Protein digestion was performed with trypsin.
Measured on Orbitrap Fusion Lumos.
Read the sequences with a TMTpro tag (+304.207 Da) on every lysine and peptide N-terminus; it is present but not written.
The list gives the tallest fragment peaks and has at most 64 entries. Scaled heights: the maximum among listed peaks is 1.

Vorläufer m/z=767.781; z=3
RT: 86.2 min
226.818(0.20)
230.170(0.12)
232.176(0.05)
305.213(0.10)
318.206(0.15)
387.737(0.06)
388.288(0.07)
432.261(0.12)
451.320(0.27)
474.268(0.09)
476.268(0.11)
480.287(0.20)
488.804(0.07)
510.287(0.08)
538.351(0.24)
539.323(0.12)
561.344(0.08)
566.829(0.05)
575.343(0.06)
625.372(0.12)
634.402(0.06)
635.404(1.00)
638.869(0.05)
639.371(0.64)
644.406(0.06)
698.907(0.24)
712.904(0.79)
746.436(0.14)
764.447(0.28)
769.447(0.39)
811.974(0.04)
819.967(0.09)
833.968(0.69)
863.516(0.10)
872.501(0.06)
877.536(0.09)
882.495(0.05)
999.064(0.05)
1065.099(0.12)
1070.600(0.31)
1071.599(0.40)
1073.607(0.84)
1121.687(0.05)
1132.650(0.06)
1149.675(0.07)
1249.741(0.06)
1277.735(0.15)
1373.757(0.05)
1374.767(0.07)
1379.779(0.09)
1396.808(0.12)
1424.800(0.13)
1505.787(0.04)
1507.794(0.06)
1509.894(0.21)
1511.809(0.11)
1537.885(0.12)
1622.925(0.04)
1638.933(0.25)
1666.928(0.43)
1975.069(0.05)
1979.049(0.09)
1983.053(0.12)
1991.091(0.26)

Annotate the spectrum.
{"305.21": "intact tag", "318.21": "y3++", "451.32": "y1", "510.29": "b6-NH3++", "538.35": "y2", "566.83": "b7-NH3++", "575.34": "b7++", "635.40": "y3", "639.37": "b8++", "644.41": "b3-NH3", "712.90": "b9++", "746.44": "y4-H2O", "764.45": "y4", "769.45": "b10++", "833.97": "b11++", "872.50": "b5-NH3", "877.54": "y5", "882.50": "b12++", "1121.69": "a7", "1132.65": "b7-NH3", "1149.68": "b7", "1249.74": "a8", "1277.74": "b8", "1396.81": "a9", "1424.80": "b9", "1509.89": "a10", "1537.89": "b10", "1638.93": "a11", "1666.93": "b11"}

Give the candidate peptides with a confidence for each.
1. TVRPMFLQFIEPSK - 99%